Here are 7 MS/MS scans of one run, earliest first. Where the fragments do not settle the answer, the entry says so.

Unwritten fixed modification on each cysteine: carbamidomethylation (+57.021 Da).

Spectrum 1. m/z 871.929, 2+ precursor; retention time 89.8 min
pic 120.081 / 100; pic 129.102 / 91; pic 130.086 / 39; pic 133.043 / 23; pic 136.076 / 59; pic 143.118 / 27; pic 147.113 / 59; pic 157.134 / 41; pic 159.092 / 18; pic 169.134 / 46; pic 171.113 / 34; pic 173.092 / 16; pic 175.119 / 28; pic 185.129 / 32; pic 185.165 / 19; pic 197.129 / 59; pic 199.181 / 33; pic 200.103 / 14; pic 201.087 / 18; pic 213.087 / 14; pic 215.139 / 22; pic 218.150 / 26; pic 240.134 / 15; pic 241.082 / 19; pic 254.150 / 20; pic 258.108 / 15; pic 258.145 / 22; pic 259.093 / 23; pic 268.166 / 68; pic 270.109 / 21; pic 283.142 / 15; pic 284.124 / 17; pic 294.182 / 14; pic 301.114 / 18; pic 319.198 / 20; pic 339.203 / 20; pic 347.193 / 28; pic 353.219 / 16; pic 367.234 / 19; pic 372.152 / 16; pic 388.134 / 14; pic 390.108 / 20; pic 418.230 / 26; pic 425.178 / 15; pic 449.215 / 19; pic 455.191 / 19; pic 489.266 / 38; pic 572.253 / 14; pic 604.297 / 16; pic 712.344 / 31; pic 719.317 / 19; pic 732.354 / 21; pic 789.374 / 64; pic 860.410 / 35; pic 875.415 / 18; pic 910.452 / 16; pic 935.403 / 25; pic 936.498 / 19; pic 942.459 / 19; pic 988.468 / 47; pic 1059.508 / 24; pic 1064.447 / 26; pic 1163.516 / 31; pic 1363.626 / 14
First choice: IICNDAIELNEYFK as its M+1 isotope - weak
Neutral mass: 1741.843 Da (M+1 peak)
Peak labels:
Imm-F: 120.081
y(1)-H2O: 129.102
y(1)-NH3: 130.086
Imm-C(cam): 133.043
Imm-Y: 136.076
y(1): 147.113
a(2): 199.181
y(2): 294.182
y(7): 942.459

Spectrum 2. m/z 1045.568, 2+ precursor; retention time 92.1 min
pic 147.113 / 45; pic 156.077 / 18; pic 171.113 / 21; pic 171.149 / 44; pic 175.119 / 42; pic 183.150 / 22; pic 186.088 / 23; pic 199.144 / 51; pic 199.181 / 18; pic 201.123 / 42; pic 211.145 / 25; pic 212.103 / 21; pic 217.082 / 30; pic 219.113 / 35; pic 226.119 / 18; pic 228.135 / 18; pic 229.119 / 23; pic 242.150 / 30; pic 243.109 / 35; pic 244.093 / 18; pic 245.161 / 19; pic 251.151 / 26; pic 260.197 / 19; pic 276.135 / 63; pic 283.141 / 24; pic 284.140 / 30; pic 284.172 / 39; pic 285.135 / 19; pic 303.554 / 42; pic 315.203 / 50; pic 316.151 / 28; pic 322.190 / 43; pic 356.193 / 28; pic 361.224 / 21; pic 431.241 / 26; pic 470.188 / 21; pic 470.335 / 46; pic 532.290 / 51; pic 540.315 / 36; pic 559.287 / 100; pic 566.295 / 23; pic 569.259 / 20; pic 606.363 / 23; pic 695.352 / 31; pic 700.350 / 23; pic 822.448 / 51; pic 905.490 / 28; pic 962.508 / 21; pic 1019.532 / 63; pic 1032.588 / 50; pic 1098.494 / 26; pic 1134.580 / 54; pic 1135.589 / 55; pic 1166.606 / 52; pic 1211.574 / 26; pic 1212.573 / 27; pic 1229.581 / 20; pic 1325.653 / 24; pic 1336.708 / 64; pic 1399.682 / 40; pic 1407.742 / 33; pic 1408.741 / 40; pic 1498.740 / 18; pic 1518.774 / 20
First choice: VVIGGQQAGLFGGPLYTFHK as its M+1 isotope - very strong
PTMs: none | Formula: C99H149N25O25 | Share of listed intensity explained: 34% | Bond coverage: 12 of 19 | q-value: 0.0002 | Protein: Putative cysteine ligase BshC (bshC, Q99UT3) | Species: Staphylococcus aureus | Neutral mass: 2089.121 Da (M+1 peak) | Residues whose order the peaks leave open: I3-Q7, G9-L10, P14-L15
Peak labels:
y(1): 147.113
a(2): 171.149
b(2): 199.144
internal GGP: 212.103
internal IGG: 228.135
internal AGL: 242.150
internal GGQ: 243.109
y(2): 284.172
internal IGGQ: 356.193
y(3): 431.241
y(4): 532.290
y(5): 695.352
y(7): 905.490
y(8): 962.508
y(9): 1019.532
y(10): 1166.606
y(12): 1336.708
y(13): 1407.742
y(13) iso1: 1408.741
y(14)-NH3: 1518.774

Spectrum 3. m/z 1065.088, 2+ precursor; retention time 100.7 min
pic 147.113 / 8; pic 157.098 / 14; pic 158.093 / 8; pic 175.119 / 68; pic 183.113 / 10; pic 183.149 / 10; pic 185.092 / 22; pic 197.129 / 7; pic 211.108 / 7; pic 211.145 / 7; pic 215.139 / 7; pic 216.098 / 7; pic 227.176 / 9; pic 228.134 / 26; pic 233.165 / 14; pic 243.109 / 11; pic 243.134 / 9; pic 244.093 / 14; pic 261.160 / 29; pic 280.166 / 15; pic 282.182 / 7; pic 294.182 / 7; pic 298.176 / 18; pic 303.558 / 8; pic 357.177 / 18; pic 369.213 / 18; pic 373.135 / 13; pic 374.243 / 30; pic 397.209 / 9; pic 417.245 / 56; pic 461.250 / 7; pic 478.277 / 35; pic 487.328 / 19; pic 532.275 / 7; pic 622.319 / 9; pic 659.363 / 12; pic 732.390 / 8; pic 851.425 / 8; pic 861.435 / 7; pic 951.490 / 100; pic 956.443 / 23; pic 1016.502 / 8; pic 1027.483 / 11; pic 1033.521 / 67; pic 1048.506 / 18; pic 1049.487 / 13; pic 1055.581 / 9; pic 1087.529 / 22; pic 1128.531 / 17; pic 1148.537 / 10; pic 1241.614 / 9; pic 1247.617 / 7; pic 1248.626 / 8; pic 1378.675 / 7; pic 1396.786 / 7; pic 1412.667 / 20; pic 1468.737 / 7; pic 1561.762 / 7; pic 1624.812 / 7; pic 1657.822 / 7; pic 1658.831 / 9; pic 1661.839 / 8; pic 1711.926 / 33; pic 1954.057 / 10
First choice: LFILLVGERPEEVTDLER as its M+1 isotope - very strong
PTMs: none | Formula: C96H158N24O30 | Share of listed intensity explained: 35% | Bond coverage: 10 of 17 | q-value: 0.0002 | Neutral mass: 2128.161 Da (M+1 peak) | Residues whose order the peaks leave open: L1-F2, L5-E8, P10-E11, V13-T14, L16-E17
Peak labels:
y(1)-NH3: 158.093
y(1): 175.119
a(2): 233.165
b(2): 261.160
b(3): 374.243
y(3): 417.245
b(4): 487.328
y(4): 532.275
y(10)(2+): 622.319
y(6): 732.390
y(7): 861.435
p-H2O(2+): 1055.581
y(9): 1087.529
b(12): 1396.786
y(12)-NH3: 1412.667
y(14)-NH3: 1624.812
b(15): 1711.926
b(17): 1954.057

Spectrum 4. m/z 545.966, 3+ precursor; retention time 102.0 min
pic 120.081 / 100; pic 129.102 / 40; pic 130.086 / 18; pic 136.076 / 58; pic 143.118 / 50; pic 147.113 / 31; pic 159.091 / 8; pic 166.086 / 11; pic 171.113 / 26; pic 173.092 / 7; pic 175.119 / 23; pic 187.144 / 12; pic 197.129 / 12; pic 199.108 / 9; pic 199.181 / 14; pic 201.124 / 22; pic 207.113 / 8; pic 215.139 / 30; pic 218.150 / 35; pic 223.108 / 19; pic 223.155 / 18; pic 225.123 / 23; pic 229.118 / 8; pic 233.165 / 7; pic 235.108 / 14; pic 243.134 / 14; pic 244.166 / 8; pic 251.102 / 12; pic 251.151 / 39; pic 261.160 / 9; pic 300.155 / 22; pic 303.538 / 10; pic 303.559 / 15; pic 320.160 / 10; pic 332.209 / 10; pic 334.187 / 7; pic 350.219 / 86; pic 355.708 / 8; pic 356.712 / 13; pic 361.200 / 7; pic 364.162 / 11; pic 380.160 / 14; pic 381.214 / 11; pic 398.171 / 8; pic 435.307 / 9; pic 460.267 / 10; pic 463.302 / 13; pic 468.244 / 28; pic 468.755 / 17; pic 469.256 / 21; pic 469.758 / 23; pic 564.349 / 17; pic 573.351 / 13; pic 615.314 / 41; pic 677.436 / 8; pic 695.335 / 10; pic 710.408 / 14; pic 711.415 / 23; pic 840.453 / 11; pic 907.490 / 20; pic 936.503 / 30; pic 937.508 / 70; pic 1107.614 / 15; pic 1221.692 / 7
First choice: VLHITIDDIFSYAK as its M+1 isotope - very strong
PTMs: none | Formula: C77H119N17O22 | Share of listed intensity explained: 43% | Bond coverage: 10 of 13 | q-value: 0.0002 | Protein: PTS system glucoside-specific EIICBA component (glcB, Q99R97) | Species: Staphylococcus aureus | Neutral mass: 1634.876 Da (M+1 peak) | Residues whose order the peaks leave open: V1-H3
Peak labels:
Imm-F: 120.081
y(1)-H2O: 129.102
y(1)-NH3: 130.086
Imm-Y: 136.076
y(1): 147.113
y(2)-NH3: 201.124
y(2): 218.150
b(3)-H2O: 332.209
b(3): 350.219
internal FSY-H2O: 380.160
y(3): 381.214
internal FSY: 398.171
a(4): 435.307
b(4): 463.302
y(4): 468.244
b(5): 564.349
y(5): 615.314
b(6): 677.436
b(8): 907.490

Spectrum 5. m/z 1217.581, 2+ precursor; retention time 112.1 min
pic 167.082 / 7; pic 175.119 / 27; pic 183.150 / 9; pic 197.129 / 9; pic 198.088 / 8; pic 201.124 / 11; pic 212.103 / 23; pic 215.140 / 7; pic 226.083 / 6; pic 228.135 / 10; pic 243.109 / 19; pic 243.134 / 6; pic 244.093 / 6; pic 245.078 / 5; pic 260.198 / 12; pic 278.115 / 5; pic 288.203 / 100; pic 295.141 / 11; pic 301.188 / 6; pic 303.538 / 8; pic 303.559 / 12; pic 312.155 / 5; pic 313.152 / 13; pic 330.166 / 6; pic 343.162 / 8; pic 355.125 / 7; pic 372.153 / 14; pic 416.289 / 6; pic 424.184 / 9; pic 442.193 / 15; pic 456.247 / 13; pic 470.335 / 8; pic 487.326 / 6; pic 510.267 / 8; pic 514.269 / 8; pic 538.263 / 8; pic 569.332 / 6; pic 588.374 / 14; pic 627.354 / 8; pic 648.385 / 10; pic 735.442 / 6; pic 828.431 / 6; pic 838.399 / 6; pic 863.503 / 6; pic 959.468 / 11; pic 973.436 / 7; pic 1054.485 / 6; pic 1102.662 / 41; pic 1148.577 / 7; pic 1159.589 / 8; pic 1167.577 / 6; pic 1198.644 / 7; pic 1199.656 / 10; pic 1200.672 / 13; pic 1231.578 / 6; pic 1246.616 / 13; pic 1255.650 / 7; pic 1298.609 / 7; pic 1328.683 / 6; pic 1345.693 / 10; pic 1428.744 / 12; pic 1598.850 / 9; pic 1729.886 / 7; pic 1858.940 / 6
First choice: NQELNNDM[+15.9949]IVSTVMSNLGFYK as its M+1 isotope - strong
PTMs: oxidation on M8 | Formula: C104H165N27O36S2 | Share of listed intensity explained: 16% | Bond coverage: 9 of 20 | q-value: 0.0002 | Protein: Phosphoglucosamine mutase (glmM, P65704) | Species: Staphylococcus aureus | Neutral mass: 2433.147 Da (M+1 peak) | Residues whose order the peaks leave open: N1-Q2, L4-I9, T12-V13, S15-N16, G18-K21
Peak labels:
b(2)-NH3: 226.083
b(2): 243.109
b(3)-NH3: 355.125
b(3): 372.153
y(4): 514.269
y(5): 627.354
y(7): 828.431
y(8): 959.468
y(10): 1159.589
y(11): 1246.616
y(12)-NH3: 1328.683
y(12): 1345.693

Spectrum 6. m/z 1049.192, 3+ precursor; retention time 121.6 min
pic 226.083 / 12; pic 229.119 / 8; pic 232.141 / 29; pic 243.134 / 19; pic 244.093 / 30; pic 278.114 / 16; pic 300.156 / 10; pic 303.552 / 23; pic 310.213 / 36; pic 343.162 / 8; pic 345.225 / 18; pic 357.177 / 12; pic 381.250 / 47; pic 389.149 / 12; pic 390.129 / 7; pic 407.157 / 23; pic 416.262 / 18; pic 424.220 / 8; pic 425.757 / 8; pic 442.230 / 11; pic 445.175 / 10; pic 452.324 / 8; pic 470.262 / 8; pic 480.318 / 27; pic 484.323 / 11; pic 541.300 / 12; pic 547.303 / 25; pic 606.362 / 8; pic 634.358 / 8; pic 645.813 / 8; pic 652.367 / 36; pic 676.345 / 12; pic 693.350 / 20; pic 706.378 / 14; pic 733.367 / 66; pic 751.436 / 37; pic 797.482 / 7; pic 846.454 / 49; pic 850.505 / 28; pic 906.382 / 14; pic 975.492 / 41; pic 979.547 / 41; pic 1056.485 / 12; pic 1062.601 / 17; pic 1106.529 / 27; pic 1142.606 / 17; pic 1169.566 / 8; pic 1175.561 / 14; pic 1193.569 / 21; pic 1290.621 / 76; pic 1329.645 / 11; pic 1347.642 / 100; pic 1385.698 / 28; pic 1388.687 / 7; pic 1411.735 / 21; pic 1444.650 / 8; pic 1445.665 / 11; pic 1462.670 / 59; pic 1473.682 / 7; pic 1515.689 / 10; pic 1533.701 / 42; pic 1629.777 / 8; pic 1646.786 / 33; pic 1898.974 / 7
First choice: PIVAVGDVVEYNEILADGPSMELGEMALGR as its M+1 isotope - strong
PTMs: none | Formula: C137H222N34O46S2 | Share of listed intensity explained: 83% | Bond coverage: 24 of 29 | Neutral mass: 3144.554 Da (M+1 peak) | Residues whose order the peaks leave open: P1-V3, G6-D7, N12-E13, G29-R30
Peak labels:
internal NE-H2O: 226.083
internal VE: 229.119
y(2): 232.141
internal EI: 243.134
internal NE: 244.093
internal YN: 278.114
internal LAD: 300.156
b(3): 310.213
internal AVGD: 343.162
y(3): 345.225
internal NEI: 357.177
b(4): 381.250
internal GEMA: 389.149
internal EYN: 407.157
y(4): 416.262
internal PSME: 445.175
a(5): 452.324
internal NEIL: 470.262
b(5): 480.318
y(5): 547.303
b(7)-H2O: 634.358
y(12)(2+): 645.813
b(7): 652.367
y(6): 676.345
y(7): 733.367
b(8): 751.436
y(8): 846.454
b(9): 850.505
y(9): 975.492
b(10): 979.547
y(10): 1106.529
b(11): 1142.606
y(11)-H2O: 1175.561
y(11): 1193.569
y(12): 1290.621
y(13): 1347.642
b(13): 1385.698
y(14)-H2O: 1444.650
y(14)-H2O iso1: 1445.665
y(14): 1462.670
y(15)-H2O: 1515.689
y(15): 1533.701
y(16)-NH3: 1629.777
y(16): 1646.786

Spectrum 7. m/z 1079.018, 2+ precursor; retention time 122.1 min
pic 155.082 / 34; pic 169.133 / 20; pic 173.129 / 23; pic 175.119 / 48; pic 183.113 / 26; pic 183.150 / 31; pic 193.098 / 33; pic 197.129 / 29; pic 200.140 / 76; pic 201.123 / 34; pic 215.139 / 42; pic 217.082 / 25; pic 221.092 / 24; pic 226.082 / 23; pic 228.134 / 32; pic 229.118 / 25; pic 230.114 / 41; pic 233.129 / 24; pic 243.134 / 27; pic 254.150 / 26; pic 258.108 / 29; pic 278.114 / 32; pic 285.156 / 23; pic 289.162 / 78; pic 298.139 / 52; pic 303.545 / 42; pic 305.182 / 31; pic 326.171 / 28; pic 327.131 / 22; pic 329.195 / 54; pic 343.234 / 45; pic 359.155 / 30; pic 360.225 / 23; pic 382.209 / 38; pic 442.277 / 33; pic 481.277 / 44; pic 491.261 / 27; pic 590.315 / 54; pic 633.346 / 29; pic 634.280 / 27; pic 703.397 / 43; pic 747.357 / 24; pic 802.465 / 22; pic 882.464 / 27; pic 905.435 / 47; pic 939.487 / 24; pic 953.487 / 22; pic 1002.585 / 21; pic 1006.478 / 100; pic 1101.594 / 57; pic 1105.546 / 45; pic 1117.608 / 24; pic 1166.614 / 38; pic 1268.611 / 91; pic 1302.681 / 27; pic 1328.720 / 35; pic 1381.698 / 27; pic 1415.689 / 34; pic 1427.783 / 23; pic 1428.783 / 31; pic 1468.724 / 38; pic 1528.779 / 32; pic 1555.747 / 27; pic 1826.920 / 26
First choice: EITQESSLYVTGTITEDNR as its M+1 isotope - strong
PTMs: none | Formula: C90H146N24O37 | Share of listed intensity explained: 30% | Bond coverage: 12 of 18 | Neutral mass: 2156.021 Da (M+1 peak) | Residues whose order the peaks leave open: E1-I2, T3-E5, G12-T13, T15-D17
Peak labels:
y(1): 175.119
a(2): 215.139
b(2): 243.134
y(2): 289.162
b(3)-H2O: 326.171
internal TQE: 359.155
y(5): 634.280
y(6): 747.357
y(8): 905.435
y(9): 1006.478
y(10): 1105.546
y(11): 1268.611
y(12): 1381.698
y(13): 1468.724
y(14): 1555.747

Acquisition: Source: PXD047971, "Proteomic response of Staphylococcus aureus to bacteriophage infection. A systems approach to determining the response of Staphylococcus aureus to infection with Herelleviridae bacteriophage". The analysed material came from Staphylococcus aureus. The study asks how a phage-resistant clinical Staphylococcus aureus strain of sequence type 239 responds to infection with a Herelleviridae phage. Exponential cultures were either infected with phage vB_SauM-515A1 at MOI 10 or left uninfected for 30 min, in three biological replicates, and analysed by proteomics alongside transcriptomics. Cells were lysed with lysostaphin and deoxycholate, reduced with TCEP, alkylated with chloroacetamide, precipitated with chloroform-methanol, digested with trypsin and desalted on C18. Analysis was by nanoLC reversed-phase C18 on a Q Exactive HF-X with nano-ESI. The sample: strain: SA191REV (sequence type 239); material: cells; medium: LB. Digestion: trypsin.